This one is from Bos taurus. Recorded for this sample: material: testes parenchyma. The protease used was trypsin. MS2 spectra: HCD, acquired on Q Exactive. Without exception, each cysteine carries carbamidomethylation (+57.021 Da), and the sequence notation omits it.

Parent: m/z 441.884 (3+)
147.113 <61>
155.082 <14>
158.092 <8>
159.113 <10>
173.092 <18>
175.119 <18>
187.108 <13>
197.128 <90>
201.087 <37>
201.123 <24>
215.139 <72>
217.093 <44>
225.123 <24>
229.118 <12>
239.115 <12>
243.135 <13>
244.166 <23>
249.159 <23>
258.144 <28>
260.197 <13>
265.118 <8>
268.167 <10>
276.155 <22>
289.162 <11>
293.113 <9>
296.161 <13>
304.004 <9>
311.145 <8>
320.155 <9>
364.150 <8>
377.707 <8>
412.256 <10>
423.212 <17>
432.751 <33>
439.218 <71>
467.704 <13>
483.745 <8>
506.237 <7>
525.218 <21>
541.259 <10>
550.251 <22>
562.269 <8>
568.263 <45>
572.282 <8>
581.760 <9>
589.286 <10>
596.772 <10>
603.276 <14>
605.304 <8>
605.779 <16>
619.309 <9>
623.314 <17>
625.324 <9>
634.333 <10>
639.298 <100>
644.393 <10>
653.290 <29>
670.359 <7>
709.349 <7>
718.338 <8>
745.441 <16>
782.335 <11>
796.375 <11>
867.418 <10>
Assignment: IEDVASHCPAPK 99%
Mods: only the fixed ones; Chemical formula: C56H90N16O19S; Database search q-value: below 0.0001; Observed mass: 1322.630 Da
Annotation:
- 215.139: a(2)
- 439.218: b(4)-H2O
- 147.113: y(1)
- 258.144: int(VAS)
- 225.123: b(2)-H2O
- 244.166: y(2)
- 605.779: y(11)²⁺
- 243.135: b(2)
- 796.375: y(7)
- 541.259: y(10)²⁺
- 596.772: y(11)-H2O²⁺
- 412.256: y(4)
- 867.418: y(8)
- 572.282: y(5)
- 483.745: y(9)²⁺
- 709.349: y(6)